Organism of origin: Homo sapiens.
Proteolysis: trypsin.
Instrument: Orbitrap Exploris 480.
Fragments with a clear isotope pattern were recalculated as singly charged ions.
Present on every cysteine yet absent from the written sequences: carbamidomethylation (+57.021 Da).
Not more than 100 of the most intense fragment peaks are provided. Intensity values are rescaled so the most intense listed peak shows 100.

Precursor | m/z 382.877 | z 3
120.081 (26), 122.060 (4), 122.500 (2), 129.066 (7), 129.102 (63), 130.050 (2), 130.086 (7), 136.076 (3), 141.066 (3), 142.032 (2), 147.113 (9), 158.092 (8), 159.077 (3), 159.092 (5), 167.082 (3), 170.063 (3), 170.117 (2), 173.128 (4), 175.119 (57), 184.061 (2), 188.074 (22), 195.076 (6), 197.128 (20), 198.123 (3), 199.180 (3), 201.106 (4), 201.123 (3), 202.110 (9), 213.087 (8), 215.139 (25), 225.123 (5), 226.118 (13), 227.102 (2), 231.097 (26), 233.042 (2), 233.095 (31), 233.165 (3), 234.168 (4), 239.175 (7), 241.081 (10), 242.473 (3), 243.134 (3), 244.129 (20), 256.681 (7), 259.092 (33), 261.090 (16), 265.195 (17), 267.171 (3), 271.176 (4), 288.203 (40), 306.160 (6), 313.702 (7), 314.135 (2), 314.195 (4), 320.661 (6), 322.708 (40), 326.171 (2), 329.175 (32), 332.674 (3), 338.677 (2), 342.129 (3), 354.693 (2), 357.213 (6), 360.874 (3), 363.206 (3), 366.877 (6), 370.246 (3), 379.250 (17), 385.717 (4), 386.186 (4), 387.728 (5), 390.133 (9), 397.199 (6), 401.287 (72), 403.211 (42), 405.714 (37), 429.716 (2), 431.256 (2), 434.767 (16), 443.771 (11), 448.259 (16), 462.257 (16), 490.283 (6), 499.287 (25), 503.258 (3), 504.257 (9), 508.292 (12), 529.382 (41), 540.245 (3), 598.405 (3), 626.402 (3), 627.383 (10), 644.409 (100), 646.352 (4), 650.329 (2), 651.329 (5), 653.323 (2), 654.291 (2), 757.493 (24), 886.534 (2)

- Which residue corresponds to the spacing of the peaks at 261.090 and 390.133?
  The spacing comes out at 129.043. That corresponds to glutamate (E), residue mass 129.043.

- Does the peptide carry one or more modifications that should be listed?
  Yes. Present: deamidation on N5.

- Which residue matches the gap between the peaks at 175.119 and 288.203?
  Peak-to-peak difference 113.084; matches leucine or isoleucine (L/I), residue mass 113.084.

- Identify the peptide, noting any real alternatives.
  {"MEEIN(+0.98)KIIR": 0.99}

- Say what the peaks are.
  175.119 [y1], 288.203 [y2], 401.287 [y3], 529.382 [y4], 265.195 [y4^2+], 644.409 [y5], 322.708 [y5^2+], 757.493 [y6], 379.250 [y6^2+], 886.534 [y7], 443.771 [y7^2+], 508.292 [y8^2+], 261.090 [b2], 390.133 [b3], 158.092 [y1-NH3], 271.176 [y2-NH3], 256.681 [y4-NH3^2+], 627.383 [y5-NH3], 314.195 [y5-NH3^2+], 434.767 [y7-H2O^2+], 499.287 [y8-H2O^2+], 233.095 [a2], 215.139 [int. EI-CO], 225.123 [int. EI-H2O], 231.097 [int. EE-CO], 241.081 [int. EE-H2O], 243.134 [int. EI], 244.129 [int. N(+0.98)K], 259.092 [int. EE], 357.213 [int. IN(+0.98)K]

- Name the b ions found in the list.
  b2 and b3.

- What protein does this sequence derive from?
  DNA repair protein RAD50 (RAD50, Q92878), residues 1140 to 1148.

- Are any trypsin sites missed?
  1 in total, after K6.